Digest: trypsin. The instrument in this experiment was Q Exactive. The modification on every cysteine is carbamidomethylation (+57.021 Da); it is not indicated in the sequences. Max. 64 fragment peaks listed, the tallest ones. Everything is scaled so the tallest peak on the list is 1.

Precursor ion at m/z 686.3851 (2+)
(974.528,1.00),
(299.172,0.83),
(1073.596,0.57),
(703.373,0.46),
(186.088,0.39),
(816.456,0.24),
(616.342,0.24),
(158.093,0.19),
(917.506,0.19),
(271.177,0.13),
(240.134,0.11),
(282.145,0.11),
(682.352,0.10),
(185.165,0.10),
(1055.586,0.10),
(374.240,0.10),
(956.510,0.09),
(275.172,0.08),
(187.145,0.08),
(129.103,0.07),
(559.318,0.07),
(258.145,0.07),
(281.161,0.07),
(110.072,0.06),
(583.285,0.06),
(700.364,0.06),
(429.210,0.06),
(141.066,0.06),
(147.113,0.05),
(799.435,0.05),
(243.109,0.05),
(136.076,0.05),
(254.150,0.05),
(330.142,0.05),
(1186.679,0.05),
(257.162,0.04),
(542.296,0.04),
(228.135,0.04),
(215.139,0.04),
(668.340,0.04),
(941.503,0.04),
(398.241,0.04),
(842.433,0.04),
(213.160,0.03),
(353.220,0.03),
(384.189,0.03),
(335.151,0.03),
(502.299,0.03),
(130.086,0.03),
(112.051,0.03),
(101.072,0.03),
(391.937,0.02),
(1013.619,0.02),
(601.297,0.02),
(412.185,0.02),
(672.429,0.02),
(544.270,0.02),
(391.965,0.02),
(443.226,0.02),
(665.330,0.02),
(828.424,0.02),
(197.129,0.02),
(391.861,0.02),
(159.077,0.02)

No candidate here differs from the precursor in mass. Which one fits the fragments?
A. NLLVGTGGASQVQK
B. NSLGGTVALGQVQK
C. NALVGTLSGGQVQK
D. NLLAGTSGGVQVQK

It's C: NALVGTLSGGQVQK.

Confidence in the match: 99%
Identified fragments:
101.072	imm(Q)
129.103	y1-H2O
130.086	y1-NH3
141.066	internal-GT-H2O
147.113	y1
158.093	a2
159.077	internal-GT
185.165	internal-LV-CO
186.088	b2
187.145	internal-TL-CO
197.129	internal-TL-H2O
213.160	internal-LV
215.139	internal-TL
228.135	internal-QV
243.109	internal-GGQ
257.162	y2-H2O
258.145	y2-NH3
271.177	a3
275.172	y2
281.161	b3-H2O
282.145	b3-NH3
299.172	b3
330.142	internal-SGGQ
374.240	y3
398.241	b4
502.299	y4
542.296	y5-NH3
559.318	y5
616.342	y6
703.373	y7
799.435	y8-NH3
816.456	y8
917.506	y9
956.510	y10-H2O
974.528	y10
1055.586	y11-H2O
1073.596	y11
1186.679	y12